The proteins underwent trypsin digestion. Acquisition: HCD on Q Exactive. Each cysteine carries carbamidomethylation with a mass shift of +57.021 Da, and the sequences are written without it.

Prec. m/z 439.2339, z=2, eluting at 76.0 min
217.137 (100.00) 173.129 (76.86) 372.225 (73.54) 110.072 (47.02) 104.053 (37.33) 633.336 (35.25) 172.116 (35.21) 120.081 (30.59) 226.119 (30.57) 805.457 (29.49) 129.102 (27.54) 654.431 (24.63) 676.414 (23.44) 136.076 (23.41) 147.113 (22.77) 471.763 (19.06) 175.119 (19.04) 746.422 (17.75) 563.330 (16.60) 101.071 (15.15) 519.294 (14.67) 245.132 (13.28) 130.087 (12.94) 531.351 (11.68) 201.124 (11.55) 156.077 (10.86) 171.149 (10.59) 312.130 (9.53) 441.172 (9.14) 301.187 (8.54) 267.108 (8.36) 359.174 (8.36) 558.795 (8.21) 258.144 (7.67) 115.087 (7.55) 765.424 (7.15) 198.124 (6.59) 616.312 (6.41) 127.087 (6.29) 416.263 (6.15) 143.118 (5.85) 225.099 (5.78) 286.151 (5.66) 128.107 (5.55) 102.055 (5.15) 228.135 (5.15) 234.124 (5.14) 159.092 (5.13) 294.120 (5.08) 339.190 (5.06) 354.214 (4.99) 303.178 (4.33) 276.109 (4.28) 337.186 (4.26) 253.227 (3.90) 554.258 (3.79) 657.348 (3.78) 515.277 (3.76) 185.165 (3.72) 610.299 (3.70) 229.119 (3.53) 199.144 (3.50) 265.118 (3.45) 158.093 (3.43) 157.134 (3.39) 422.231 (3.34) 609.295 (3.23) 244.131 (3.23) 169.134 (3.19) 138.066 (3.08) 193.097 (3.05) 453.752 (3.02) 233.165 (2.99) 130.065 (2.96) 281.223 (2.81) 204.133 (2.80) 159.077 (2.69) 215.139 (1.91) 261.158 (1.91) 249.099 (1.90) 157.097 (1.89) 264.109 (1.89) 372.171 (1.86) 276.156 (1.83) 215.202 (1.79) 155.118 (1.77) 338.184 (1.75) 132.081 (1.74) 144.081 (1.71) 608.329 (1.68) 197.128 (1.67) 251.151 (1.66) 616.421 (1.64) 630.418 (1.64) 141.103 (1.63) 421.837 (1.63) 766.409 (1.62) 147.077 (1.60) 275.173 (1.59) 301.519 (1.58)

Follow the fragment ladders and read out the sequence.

The 2+ precursor at m/z 439.2339 corresponds to a neutral mass of 876.453 Da.

y ladder from the C-terminus, baseline water + proton = 19.018:
y1 147.113: +128.095 = K
y2 275.173: +128.060 = Q
y3 372.225: +97.052 = P
y4 519.294: +147.069 = F
y5 633.336: +114.042 = N
y6 746.422: +113.086 = L/I
From: last y ion; to: whole peptide (MH+); difference: 131.04 = M

b series from the N-terminal end, starting value H+ (1.007):
b2 245.132: +244.125 = a gap that could be F + P, or L/I + M
b3 359.174: +114.042 = N

Peptide matched to the spectrum: MINFPQK, computed mass 876.453 Da. The mass differences alone cannot distinguish L from I.

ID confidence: 0.99
Interpreted peaks: 217.137: a2, 372.225: y3, 104.053: immonium M, 633.336: y5, 120.081: immonium F, 129.102: y1-H2O, 147.113: y1, 746.422: y6, 101.071: immonium Q, 519.294: y4, 245.132: b2, 130.087: y1-NH3, 359.174: b3, 258.144: y2-NH3, 616.312: y5-NH3, 354.214: y3-H2O, 275.173: y2